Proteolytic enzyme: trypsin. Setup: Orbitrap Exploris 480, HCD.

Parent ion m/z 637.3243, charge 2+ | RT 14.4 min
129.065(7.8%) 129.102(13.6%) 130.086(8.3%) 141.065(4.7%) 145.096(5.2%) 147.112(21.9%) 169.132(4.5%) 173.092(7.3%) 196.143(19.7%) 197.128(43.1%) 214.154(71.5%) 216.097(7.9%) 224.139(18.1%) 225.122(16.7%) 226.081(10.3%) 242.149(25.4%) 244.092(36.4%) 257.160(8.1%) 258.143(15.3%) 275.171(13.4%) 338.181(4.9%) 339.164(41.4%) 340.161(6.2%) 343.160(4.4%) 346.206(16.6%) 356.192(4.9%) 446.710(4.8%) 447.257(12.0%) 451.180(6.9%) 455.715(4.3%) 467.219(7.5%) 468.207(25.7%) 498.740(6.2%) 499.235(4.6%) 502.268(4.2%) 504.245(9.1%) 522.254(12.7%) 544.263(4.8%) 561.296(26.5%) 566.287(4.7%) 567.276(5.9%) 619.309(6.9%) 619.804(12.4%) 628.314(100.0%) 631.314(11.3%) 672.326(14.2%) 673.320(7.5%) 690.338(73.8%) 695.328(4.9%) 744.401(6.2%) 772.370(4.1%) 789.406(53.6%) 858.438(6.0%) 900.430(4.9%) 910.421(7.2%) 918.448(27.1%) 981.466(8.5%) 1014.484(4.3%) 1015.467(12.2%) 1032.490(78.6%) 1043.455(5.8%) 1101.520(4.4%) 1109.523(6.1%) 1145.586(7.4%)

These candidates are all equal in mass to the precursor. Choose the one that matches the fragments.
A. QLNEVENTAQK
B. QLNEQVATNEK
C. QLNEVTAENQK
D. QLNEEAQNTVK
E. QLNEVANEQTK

A, peptide QLNEVENTAQK. Matches among the b and y ions: 11 for A, 7 for B, 9 for C, 7 for D and 9 for E.

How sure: 0.99
Explained peaks: {"precursor-H2O++": 628.314, "y9": 1032.490, "y6": 690.338, "a2": 214.154, "y7": 789.406, "b3-NH3": 339.164, "int NE": 244.092, "y8": 918.448, "y5": 561.296, "b4-NH3": 468.207, "b2": 242.149, "y1": 147.112, "b2-H2O": 224.139, "b2-NH3": 225.122, "y3": 346.206, "y2-NH3": 258.143, "y6-H2O": 672.326, "y1-H2O": 129.102, "y2": 275.171, "y9-NH3": 1015.467, "y4": 447.257, "int NE-H2O": 226.081, "b9-H2O": 981.466, "y1-NH3": 130.086, "y2-H2O": 257.160, "int NT": 216.097, "b4-H2O": 467.219, "int TA": 173.092, "b8-H2O": 910.421, "b10-H2O": 1109.523, "b5-NH3": 567.276, "int TA-CO": 145.096, "b6-H2O": 695.328, "b3-H2O": 338.181, "y8-H2O": 900.430, "b3": 356.192, "b5-H2O": 566.287, "int NEV": 343.160, "y9-H2O": 1014.484}